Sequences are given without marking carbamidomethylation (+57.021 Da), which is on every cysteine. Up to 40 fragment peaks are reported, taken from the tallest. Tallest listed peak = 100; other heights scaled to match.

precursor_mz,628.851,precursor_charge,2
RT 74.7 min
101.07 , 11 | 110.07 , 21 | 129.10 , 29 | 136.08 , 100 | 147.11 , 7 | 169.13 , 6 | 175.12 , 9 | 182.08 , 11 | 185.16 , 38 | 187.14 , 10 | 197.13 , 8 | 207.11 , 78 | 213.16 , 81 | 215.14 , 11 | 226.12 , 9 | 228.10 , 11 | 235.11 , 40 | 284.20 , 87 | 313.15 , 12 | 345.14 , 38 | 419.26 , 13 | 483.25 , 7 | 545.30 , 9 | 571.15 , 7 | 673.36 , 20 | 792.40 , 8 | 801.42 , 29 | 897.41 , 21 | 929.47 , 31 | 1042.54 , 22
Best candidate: LTIQQQLEQR - 99%
Elemental formula: C53H93N17O18
Share of listed intensity explained: 18%
Cleavages seen: 6 of 9
Peptide ends: one end was not made by the enzyme
Peak labels: 175.12 y1 +R, 545.30 y4 +LEQ, 673.36 y5 +Q, 801.42 y6 +Q, 929.47 y7 +Q, 215.14 b2 +LT, 197.13 b2-H2O, 187.14 a2, 101.07 imm(Q)

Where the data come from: Proteins were digested with trypsin. Instrument of acquisition: Q Exactive Plus.